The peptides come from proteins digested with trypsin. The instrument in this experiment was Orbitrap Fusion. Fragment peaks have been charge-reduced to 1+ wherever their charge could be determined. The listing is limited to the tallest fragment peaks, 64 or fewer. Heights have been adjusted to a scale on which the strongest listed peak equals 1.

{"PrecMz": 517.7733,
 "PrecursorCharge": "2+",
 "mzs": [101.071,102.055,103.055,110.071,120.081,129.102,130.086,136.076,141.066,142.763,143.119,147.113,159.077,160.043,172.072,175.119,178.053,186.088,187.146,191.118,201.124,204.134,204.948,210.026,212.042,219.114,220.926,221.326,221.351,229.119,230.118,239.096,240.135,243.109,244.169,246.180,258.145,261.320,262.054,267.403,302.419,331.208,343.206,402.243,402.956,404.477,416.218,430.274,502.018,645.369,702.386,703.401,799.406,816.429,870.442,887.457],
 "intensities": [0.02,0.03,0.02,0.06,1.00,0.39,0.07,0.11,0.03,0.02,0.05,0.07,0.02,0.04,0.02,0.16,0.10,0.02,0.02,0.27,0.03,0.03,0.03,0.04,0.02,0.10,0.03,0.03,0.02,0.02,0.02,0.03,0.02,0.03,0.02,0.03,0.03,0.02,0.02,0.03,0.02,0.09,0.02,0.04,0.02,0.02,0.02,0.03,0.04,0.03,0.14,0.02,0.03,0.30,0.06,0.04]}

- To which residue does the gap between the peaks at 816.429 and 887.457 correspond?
  Observed 71.028, residue mass 71.037, matched to alanine (A).

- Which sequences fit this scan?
    FANGQSVGVR [0.99]

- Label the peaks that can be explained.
  101.071: immonium Q
120.081: immonium F
172.072: internal NG
175.119: y1
186.088: internal AN
191.118: a2
219.114: b2
243.109: internal ANG
331.208: y3
430.274: y4
645.369: y6
702.386: y7
799.406: y8-NH3
816.429: y8
870.442: y9-NH3
887.457: y9